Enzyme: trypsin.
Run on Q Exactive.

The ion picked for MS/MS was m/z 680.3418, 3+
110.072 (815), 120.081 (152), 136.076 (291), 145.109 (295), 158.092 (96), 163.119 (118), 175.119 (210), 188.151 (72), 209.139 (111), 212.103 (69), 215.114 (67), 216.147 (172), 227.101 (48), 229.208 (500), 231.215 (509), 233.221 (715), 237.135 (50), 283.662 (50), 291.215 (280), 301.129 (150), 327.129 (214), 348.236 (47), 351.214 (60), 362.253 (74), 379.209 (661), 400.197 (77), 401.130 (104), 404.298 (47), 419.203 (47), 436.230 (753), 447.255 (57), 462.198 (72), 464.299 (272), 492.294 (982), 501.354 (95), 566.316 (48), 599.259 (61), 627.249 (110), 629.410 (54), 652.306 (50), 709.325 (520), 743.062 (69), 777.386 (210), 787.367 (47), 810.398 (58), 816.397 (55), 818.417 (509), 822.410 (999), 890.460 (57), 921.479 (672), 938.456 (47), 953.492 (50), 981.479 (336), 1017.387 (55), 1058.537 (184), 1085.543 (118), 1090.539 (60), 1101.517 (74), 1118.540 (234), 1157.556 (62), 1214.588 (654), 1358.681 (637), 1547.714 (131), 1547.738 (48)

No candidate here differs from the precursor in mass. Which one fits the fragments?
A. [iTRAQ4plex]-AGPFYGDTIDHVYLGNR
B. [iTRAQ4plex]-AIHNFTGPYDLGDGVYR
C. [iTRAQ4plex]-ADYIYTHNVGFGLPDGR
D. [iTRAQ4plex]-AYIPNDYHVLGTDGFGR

Candidate D: [iTRAQ4plex]-AYIPNDYHVLGTDGFGR. Matched b and y ions stand at 2 for A, 3 for B, 3 for C and 14 for D.

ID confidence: high
Peak assignments:
| m/z | ion |
|---|---|
| 110.072 | H immonium |
| 120.081 | F immonium |
| 136.076 | Y immonium |
| 145.109 | tag ion |
| 158.092 | y1-NH3 |
| 175.119 | y1 |
| 188.151 | a1 |
| 209.139 | internal HV-CO |
| 212.103 | internal PN |
| 215.114 | y2-NH3 |
| 216.147 | b1 |
| 237.135 | internal HV |
| 301.129 | internal YH |
| 327.129 | internal PND |
| 351.214 | a2 |
| 379.209 | b2 |
| 400.197 | internal YHV |
| 419.203 | y4-NH3 |
| 436.230 | y4 |
| 464.299 | a3 |
| 492.294 | b3 |
| 627.249 | internal PNDYH |
| 652.306 | y6 |
| 709.325 | y7 |
| 818.417 | b6 |
| 822.410 | y8 |
| 921.479 | y9 |
| 981.479 | b7 |
| 1058.537 | y10 |
| 1090.539 | a8 |
| 1101.517 | b8-NH3 |
| 1118.540 | b8 |
| 1547.714 | y14 |